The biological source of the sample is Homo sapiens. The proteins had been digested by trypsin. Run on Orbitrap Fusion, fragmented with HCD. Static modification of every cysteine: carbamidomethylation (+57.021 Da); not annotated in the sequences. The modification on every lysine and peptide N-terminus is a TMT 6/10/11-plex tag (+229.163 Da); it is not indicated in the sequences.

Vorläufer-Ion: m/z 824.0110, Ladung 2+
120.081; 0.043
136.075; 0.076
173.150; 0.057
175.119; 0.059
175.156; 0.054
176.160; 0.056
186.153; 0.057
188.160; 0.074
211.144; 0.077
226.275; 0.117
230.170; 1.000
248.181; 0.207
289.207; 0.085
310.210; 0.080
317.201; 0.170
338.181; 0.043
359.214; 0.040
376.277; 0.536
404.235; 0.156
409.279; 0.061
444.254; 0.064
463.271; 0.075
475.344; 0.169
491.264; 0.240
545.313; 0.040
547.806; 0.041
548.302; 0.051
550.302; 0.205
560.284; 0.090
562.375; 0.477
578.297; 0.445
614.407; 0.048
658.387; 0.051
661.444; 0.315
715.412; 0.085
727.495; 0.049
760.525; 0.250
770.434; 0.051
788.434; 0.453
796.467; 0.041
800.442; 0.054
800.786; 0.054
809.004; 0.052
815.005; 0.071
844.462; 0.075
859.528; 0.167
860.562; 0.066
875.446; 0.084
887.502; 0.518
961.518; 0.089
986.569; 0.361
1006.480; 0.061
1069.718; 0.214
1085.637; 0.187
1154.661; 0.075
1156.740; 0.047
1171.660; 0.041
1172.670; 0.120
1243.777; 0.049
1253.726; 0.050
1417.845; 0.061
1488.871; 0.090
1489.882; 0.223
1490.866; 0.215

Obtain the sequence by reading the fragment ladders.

Precursor record: m/z 824.0110 | charge 2+ | neutral mass 1646.007 Da.

Starting from water plus a proton (19.018), the y series reads from the C-terminus:
y1 376.277: +357.259 = K(+229.16)
y2 475.344: +99.067 = V
y3 562.375: +87.031 = S
y4 661.444: +99.069 = V
y? 1069.718: +408.274 = a gap that this step does not resolve
y? 1156.740: +87.022 = S
y? 1243.777: +87.037 = S
From: last y ion; to: whole peptide (MH+); difference: 403.24 = perhaps S + S, after taking off the terminal +229.16

With a proton (1.007) as the starting point, the b ladder from the N-terminus reads:
b1 317.201: +316.194 = S with the terminal +229.16
b2 404.235: +87.034 = S
b3 491.264: +87.029 = S
b4 578.297: +87.033 = S
b6 788.434: +210.137 = a mass that would fit L/I + P
b7 887.502: +99.068 = V
b8 986.569: +99.067 = V
b9 1085.637: +99.068 = V
b10 1172.670: +87.033 = S
MH+ - H2O - last b ion: 456.33 = a mass that would fit K(+229.16) + V

Combined: SSSS(210.137 Da)VVVSVK. These steps give only the mass of each gap.

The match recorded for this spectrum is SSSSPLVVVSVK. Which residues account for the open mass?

PL accounts for the 210.137 gap (calc. 210.137).
Total: 1646.002 Da calculated, 1646.007 Da from the precursor.

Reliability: 99%
Peak assignments:
* 211.144 = internal PL
* 230.170 = intact tag
* 289.207 = a1
* 310.210 = internal PLV
* 317.201 = b1
* 376.277 = y1
* 404.235 = b2
* 409.279 = internal PLVV
* 463.271 = a3
* 475.344 = y2
* 491.264 = b3
* 550.302 = a4
* 560.284 = b4-H2O
* 562.375 = y3
* 578.297 = b4
* 661.444 = y4
* 788.434 = b6
* 815.005 = prec-H2O++
* 887.502 = b7
* 986.569 = b8
* 1069.718 = y8
* 1085.637 = b9
* 1154.661 = b10-H2O
* 1156.740 = y9
* 1172.670 = b10
* 1243.777 = y10
* 1253.726 = b11-H2O